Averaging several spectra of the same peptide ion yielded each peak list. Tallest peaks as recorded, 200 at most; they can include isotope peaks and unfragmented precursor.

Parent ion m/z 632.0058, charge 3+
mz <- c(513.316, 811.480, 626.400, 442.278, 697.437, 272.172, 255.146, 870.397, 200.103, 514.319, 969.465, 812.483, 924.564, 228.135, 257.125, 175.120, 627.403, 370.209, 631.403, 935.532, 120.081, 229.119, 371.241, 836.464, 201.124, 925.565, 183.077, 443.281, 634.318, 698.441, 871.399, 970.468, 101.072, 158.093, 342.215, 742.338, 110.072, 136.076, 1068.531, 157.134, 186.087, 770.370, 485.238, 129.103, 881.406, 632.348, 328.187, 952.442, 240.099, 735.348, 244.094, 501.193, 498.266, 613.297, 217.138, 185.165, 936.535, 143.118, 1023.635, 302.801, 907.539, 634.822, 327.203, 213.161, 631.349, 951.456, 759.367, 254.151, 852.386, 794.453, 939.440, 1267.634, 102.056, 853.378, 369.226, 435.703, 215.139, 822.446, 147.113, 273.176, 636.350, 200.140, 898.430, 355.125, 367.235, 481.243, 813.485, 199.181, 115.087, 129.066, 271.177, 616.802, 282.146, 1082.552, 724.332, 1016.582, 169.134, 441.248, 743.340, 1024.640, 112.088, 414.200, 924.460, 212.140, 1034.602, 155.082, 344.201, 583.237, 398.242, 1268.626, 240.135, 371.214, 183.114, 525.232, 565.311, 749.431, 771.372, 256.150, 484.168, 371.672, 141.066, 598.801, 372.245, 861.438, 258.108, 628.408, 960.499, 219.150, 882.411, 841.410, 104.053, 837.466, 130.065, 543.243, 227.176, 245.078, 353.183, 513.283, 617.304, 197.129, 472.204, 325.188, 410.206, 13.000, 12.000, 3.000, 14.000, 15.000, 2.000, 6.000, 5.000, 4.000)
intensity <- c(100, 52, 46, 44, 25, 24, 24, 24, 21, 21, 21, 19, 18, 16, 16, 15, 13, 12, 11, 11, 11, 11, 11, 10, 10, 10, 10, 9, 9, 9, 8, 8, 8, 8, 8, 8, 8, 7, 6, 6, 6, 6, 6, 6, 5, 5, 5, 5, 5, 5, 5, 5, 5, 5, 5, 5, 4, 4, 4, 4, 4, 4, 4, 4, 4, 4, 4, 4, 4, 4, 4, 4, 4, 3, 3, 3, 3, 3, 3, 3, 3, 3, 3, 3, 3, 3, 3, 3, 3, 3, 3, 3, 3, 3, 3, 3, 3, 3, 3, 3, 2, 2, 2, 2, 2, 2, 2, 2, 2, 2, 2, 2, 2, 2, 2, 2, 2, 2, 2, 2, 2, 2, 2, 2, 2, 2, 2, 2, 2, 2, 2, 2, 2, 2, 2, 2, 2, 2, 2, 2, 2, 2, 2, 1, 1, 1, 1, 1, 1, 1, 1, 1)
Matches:
#1 AQGIQDEQVLN[+0.9840]ALAAVPR [98%]
Modifications: deamidation on N11
Explained intensity: 62%
Source protein: Protein-L-isoaspartate O-methyltransferase (pcm, P0A7A5)
Taxon: Escherichia coli
Order not fixed by the main ion series: A1-Q2
Peak assignments: 175.120 y1+, 272.172 y2+, 371.241 y3+, 442.278 y4+, 513.316 y5+, 626.400 y6+, 697.437 y7+, 200.103 b2+, 257.125 b3+, 370.209 b4+, 498.266 b5+, 613.297 b6+, 742.338 b7+, 870.397 b8+, 969.465 b9+, 1082.552 b10+, 158.093 y1-NH3+, 255.146 y2-NH3+, 183.077 b2-NH3+, 240.099 b3-NH3+, 353.183 b4-NH3+, 481.243 b5-NH3+, 724.332 b7-H2O+, 852.386 b8-H2O+, 853.378 b8-NH3+, 951.456 b9-H2O+, 952.442 b9-NH3+, 342.215 a4+, 169.134 VP-CO internal, 185.165 VL-CO internal, 186.087 QG internal, 197.129 VP internal, 200.140 QV-CO internal, 201.124 LN[+0.9840]-CO internal, 213.161 VL internal, 228.135 QV internal, 229.119 LN[+0.9840] internal, 244.094 QD internal, 245.078 DE internal, 258.108 EQ internal, 327.203 ALAA internal, 328.187 VLN[+0.9840] internal, 414.200 GIQD internal, 472.204 DEQV internal, 501.193 QDEQ internal, 101.072 immonium Q, 102.056 immonium E, 112.088 immonium R-NH3, 256.150 y2-NH3+ isotope, 273.176 y2+ isotope, 371.214 b4+ isotope, 372.245 y3+ isotope, 443.281 y4+ isotope, 514.319 y5+ isotope, 627.403 y6+ isotope, 628.408 y6+ 2nd isotope, 698.441 y7+ isotope, 743.340 b7+ isotope, 871.399 b8+ isotope, 970.468 b9+ isotope

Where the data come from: Source species: Escherichia coli. Acquired with HCD fragmentation.